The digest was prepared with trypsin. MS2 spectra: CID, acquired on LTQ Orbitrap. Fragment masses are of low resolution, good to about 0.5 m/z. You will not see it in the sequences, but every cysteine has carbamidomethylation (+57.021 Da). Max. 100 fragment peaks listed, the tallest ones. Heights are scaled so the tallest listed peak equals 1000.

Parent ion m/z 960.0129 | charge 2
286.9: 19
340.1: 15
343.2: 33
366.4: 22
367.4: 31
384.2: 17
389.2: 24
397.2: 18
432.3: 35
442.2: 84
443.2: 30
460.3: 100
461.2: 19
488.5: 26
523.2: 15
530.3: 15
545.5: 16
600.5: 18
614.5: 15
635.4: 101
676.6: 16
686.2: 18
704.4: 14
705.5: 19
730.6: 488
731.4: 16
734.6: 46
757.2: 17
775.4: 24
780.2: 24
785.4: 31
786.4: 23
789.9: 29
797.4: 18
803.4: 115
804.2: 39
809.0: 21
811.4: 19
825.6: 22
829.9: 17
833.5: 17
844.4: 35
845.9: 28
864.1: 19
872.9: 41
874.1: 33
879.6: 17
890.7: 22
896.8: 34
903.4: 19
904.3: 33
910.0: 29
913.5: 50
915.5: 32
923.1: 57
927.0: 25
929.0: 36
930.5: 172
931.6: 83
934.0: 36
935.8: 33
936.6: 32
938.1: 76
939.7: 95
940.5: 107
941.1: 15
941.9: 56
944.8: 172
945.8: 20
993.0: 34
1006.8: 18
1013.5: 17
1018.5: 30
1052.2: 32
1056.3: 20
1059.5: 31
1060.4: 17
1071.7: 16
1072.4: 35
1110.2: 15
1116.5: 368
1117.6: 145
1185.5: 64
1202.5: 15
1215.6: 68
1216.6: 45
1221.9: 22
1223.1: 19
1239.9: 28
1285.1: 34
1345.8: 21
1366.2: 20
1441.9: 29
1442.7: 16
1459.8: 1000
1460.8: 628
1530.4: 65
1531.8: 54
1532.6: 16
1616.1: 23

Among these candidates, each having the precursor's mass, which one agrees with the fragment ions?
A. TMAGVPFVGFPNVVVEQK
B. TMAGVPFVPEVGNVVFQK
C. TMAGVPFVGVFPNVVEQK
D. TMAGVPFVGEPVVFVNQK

D

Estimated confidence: secure, 99%
Ion assignments: 343.2 b4-H2O | 389.2 y3 | 432.3 a5 | 442.2 b5-H2O | 443.2 b5-H2O isotope | 460.3 b5 | 461.2 b5 isotope | 635.4 y5 | 730.6 y13^2 | 775.4 a8 | 785.4 b8-H2O | 803.4 b8 | 804.2 b8 isotope | 913.5 y8-NH3 | 930.5 y8 | 931.6 y8 isotope | 1059.5 y9 | 1060.4 y9 isotope | 1116.5 y10 | 1117.6 y10 isotope | 1185.5 b12 | 1215.6 y11 | 1216.6 y11 isotope | 1345.8 y12-NH3 | 1459.8 y13 | 1460.8 y13 isotope